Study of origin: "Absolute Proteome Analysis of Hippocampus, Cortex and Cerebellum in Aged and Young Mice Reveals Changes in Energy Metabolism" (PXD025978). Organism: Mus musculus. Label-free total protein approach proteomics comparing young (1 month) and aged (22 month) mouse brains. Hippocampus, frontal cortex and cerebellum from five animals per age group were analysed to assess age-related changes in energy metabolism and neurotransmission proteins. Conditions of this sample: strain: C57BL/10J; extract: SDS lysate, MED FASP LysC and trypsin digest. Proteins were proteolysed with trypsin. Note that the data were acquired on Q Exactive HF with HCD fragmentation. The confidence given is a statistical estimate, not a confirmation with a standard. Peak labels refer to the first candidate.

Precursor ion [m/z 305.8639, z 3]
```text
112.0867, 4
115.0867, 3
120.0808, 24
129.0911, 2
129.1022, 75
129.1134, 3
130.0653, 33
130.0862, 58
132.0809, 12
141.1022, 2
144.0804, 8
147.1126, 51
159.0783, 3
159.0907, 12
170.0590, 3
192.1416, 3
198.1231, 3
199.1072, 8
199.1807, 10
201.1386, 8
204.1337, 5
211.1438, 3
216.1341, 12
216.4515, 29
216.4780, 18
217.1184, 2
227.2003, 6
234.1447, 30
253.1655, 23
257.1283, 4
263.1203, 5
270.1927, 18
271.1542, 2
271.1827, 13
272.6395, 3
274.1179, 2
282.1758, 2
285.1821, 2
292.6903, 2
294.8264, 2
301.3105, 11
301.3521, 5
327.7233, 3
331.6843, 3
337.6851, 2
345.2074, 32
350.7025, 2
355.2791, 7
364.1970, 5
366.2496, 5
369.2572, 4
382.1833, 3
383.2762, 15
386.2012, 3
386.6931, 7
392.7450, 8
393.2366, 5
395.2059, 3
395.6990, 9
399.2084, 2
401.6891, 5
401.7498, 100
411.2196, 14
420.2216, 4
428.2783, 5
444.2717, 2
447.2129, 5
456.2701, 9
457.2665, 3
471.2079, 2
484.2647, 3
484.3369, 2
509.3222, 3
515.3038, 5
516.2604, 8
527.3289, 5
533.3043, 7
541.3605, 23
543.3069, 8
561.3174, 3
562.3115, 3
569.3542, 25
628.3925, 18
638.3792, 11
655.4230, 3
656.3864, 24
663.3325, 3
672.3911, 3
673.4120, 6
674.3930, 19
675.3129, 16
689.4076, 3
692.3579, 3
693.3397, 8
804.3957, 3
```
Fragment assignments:
147.1126 → y1
234.1447 → y2
420.2216 → y3
533.3043 → y4
689.4076 → y5
345.2074 → y5^2
401.7498 → y6^2
383.2762 → b3
192.1416 → b3^2
129.1022 → y1-H2O
130.0862 → y1-NH3
216.1341 → y2-H2O
217.1184 → y2-NH3
392.7450 → y6-H2O^2
393.2366 → y6-NH3^2
366.2496 → b3-NH3
199.1807 → a2
355.2791 → a3
456.2701 → int(RLW)
543.3069 → int(RLWS)
569.3542 → int(IRLW)
112.0867 → imm. R-NH3
129.1134 → imm. R
159.0907 → imm. W
Proposed peptide: LIRLWSK
Posterior probability: 99%
Modified residues: none; Calculated mass: 914.5702 Da; Error: -0.3 ppm; Bond coverage: 6 of 6; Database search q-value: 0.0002; Protein: Ubiquitin-protein ligase E3A (Ube3a, O08759); Residues: 319-325; Protein's organism: Mus musculus; Order not fixed by the main ion series: none